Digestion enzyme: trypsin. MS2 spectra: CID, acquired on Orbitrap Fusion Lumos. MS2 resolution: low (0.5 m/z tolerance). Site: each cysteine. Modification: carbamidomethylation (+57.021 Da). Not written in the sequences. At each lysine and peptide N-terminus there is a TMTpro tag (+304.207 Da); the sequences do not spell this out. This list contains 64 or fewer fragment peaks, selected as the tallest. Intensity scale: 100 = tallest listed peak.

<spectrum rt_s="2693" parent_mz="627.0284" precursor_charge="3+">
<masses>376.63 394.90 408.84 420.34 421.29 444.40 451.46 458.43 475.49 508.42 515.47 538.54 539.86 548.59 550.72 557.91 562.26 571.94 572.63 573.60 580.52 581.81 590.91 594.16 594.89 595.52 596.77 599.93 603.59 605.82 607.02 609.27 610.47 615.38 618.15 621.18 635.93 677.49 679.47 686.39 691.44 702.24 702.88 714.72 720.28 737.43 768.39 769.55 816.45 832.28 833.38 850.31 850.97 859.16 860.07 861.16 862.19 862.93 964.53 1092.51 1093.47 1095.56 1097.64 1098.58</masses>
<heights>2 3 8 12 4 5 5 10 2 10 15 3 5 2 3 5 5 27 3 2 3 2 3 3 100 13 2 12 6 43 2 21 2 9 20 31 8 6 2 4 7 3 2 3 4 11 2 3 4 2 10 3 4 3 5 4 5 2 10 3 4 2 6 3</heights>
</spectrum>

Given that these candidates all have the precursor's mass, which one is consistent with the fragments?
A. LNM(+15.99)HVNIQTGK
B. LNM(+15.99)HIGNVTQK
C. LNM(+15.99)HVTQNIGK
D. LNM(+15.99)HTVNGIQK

A - LNM(+15.99)HVNIQTGK.

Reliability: 0.99
Peaks accounted for:
458.43,b5(2+)
508.42,y2
515.47,b6(2+)
571.94,b7(2+)
609.27,y3
621.18,parent-18(3+)
635.93,b8(2+)
679.47,b3
686.39,b9(2+)
737.43,y4
816.45,b4
833.38,y5-17
964.53,y6